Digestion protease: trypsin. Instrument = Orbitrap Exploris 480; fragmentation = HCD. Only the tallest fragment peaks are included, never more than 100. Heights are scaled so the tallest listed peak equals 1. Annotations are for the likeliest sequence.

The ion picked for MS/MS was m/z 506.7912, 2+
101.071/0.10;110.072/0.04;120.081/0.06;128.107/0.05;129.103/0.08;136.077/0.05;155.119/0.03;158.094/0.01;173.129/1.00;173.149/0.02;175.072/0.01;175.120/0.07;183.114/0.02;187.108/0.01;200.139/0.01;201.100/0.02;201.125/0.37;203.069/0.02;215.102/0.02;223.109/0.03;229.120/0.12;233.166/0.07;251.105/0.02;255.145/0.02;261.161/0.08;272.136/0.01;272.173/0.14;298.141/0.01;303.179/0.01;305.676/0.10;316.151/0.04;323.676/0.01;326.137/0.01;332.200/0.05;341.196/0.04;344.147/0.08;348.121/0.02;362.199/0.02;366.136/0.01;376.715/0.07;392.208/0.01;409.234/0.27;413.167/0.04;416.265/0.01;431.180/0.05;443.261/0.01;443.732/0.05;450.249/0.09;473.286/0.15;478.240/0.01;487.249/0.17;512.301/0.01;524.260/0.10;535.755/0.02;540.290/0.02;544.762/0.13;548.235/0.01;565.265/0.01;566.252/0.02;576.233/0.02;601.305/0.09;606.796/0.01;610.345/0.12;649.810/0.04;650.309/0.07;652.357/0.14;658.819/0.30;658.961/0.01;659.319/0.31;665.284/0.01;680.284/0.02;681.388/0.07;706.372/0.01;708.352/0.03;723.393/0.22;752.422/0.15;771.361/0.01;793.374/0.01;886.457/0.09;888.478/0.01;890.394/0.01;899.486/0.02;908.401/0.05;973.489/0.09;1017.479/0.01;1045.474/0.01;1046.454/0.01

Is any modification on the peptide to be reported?
No modifications to list.

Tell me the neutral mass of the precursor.
1011.568 Da, the result of (m/z minus 1.00728) times 2.

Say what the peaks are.
175.120: y_1
303.179: y_3
416.265: y_4
473.286: y_5
610.345: y_6
305.676: y_6²⁺
681.388: y_7
341.196: y_7²⁺
752.422: y_8
376.715: y_8²⁺
899.486: y_9
450.249: y_9²⁺
261.161: b_2
332.200: b_3
540.290: b_5
158.094: y_1-NH3
233.166: a_2
512.301: a_5
110.072: imm. H
120.081: imm. F

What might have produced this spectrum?
LFAAHGLAGR (prob. 0.99)
Probable co-eluting peptide: TVDLDSYAKDHPR, 3+, precursor 506.26. Ions: b_2 201.125, y_2 272.173, b_3 316.151, y_3 409.234, y_4 524.260, y_5 652.357, y_6 723.393, y_7 886.457, y_8 973.489